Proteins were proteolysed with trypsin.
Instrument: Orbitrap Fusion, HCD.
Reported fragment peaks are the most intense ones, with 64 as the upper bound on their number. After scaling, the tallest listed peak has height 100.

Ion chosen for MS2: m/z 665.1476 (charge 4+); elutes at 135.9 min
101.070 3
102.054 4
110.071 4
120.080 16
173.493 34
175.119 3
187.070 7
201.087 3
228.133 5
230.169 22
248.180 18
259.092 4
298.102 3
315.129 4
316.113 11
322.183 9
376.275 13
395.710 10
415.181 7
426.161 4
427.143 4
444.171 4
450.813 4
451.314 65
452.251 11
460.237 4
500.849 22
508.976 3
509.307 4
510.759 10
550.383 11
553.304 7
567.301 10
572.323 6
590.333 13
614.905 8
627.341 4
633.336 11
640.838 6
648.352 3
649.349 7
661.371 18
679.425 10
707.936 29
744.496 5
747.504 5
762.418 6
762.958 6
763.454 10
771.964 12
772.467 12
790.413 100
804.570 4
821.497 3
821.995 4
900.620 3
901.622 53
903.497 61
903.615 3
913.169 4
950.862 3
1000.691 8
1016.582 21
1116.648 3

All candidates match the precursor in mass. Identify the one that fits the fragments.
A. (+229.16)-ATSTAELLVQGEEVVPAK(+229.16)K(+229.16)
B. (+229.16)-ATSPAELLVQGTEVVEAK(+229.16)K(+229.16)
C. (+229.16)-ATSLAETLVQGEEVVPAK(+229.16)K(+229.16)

A fits best. Match counts for b and y ions: 17 for A, 2 for B and 14 for C.

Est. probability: 0.99
Peak labels:
101.070: immonium Q
102.054: immonium E
187.070: int GE
201.087: int AE
228.133: int VQ
230.169: tag ion
259.092: int EE
298.102: int GEE-18
315.129: int QGE
316.113: int GEE
376.275: y(1)
415.181: int GEEV
444.171: int QGEE
451.314: y(4)(2+)
500.849: y(5)(2+)
550.383: y(6)(2+)
572.323: b(4)-18
590.333: b(4)
614.905: y(7)(2+)
661.371: b(5)
679.425: y(8)(2+)
707.936: y(9)(2+)
762.418: a(6)
762.958: y(10)-18(2+)
763.454: y(10)-17(2+)
771.964: y(10)(2+)
772.467: y(10)(2+) iso1
790.413: b(6)
804.570: y(3)
821.497: y(11)(2+)
821.995: y(11)(2+) iso1
901.622: y(4)
903.497: b(7)
1000.691: y(5)
1016.582: b(8)